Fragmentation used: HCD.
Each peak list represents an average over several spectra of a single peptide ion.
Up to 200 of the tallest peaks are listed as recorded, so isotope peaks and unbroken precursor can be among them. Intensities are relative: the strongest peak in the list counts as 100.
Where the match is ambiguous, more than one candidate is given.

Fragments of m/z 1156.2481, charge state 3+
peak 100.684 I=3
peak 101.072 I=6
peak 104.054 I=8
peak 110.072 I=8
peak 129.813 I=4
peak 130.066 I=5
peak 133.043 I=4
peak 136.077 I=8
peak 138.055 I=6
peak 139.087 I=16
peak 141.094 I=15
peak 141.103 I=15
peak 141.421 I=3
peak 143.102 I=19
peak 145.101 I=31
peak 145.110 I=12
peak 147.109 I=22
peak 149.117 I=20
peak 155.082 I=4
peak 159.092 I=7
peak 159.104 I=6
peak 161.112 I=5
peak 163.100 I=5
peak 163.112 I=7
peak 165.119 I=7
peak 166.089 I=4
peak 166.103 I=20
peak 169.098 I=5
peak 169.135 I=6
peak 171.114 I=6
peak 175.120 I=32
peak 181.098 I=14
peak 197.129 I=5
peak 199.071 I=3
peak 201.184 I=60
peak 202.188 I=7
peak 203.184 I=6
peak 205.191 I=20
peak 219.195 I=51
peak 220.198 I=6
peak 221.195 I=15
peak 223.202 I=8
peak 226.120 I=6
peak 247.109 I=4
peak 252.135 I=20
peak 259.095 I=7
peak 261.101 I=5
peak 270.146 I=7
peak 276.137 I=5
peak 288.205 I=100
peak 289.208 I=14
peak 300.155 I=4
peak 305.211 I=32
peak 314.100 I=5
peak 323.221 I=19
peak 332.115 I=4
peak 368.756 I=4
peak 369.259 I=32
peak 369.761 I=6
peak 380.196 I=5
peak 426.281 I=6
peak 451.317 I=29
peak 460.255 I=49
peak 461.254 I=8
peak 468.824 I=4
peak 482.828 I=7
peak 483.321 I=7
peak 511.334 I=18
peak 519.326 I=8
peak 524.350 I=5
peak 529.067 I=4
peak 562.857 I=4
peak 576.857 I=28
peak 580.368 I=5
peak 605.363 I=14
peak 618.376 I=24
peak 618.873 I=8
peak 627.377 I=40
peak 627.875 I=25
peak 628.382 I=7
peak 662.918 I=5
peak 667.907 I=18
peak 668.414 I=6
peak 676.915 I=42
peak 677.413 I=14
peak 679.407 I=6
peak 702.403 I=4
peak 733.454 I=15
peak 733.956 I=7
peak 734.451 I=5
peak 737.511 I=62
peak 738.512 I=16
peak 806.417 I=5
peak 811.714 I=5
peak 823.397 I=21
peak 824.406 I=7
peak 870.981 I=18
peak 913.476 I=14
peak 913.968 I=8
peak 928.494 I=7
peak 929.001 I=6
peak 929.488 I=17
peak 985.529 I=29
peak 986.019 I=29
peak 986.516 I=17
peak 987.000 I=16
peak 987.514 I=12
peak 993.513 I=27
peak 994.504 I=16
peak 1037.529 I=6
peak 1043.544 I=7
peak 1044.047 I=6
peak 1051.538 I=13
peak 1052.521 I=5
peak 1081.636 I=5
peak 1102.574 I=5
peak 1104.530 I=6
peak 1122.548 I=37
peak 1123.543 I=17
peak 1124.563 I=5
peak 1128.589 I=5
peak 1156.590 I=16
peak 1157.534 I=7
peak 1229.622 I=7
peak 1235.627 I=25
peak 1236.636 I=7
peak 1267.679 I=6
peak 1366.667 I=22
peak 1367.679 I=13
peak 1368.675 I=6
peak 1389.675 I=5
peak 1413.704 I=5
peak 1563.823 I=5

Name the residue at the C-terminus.
R = arginine.

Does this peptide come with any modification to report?
Yes. On the peptide: an iTRAQ 8-plex tag on the N-terminus, an iTRAQ 8-plex tag on K1 and carbamidomethylation on C9.

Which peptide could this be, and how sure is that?
(itraq8)-K(itraq8)NLGMTVIC(cam)DDNMMIEGIFTDGDLR
Estimated confidence: very high

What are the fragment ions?
imm. M: 104.054
imm. C(cam): 133.043
int(LG): 171.114
y1: 175.120
y2: 288.205
y2 isotope: 289.208
int(IEG): 300.155
cleaved tag: 305.211
b1²⁺: 369.259
b1²⁺ isotope: 369.761
b2²⁺: 426.281
y4: 460.255
y4 isotope: 461.254
b3²⁺: 482.828
b3²⁺ isotope: 483.321
b4²⁺: 511.334
b5²⁺: 576.857
b6-H2O²⁺: 618.376
b6-H2O²⁺ isotope: 618.873
b6²⁺: 627.377
b6²⁺ isotope: 627.875
b6²⁺ 2nd isotope: 628.382
b7-H2O²⁺: 667.907
b7-H2O²⁺ isotope: 668.414
b7²⁺: 676.915
b7²⁺ isotope: 677.413
b8²⁺: 733.454
b8²⁺ isotope: 733.956
b8²⁺ 2nd isotope: 734.451
b1: 737.511
b1 isotope: 738.512
y7: 823.397
y7 isotope: 824.406
b10²⁺: 870.981
b11²⁺: 928.494
b11²⁺ isotope: 929.001
b12²⁺: 985.529
b12²⁺ isotope: 986.019
b12²⁺ 2nd isotope: 986.516
y9: 993.513
y9 isotope: 994.504
y10-H2O: 1104.530
y10: 1122.548
y10 isotope: 1123.543
y10 2nd isotope: 1124.563
y11: 1235.627
y11 isotope: 1236.636
y12: 1366.667
y12 isotope: 1367.679
y12 2nd isotope: 1368.675